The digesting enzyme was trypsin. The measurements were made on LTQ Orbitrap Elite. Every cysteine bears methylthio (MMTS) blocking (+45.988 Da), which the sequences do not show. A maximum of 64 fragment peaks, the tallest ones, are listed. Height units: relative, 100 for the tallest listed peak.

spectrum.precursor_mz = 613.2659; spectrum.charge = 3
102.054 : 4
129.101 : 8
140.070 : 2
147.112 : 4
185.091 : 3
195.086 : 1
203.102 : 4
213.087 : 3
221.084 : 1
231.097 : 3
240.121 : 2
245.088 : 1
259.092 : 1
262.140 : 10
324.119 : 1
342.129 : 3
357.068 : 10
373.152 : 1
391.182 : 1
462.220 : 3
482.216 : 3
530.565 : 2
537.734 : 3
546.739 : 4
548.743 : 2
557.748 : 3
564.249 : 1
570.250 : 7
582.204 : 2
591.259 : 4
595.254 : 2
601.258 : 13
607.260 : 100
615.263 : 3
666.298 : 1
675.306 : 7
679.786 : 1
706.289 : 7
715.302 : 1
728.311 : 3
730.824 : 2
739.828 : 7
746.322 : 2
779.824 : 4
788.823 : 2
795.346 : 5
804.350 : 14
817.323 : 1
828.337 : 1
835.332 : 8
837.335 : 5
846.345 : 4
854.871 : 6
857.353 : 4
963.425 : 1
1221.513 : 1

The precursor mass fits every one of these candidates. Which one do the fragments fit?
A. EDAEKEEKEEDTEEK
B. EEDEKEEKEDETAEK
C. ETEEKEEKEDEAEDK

The answer is C.

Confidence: 0.99
Assigned peaks: parent-18^3 607.26, y13^2 804.35, y2 262.14, y1-18 129.10, y7 835.33, y12^2 739.83, y11^2 675.31, y6 706.29, y14^3 570.25, y14^2 854.87, y13-18^2 795.35, b14-18^2 837.34, y1 147.11, a2 203.10, y5 591.26, y9^2 546.74, b7-18 857.35, a1 102.05, b14^2 846.35, b13-18^2 779.82, b2-18 213.09, b10-18^2 615.26, b2 231.10, y4 462.22, b9-18^2 557.75, b6-18 728.31, y9-18^2 537.73, y8^2 482.22, b3-18 342.13, y12-18^2 730.82, b6 746.32, b13^2 788.82, y7-18 817.32, y3 391.18, b12-18^2 715.30, internal-EE 259.09, b11-18^2 679.79, y11-18^2 666.30, y8 963.43, y10 1221.51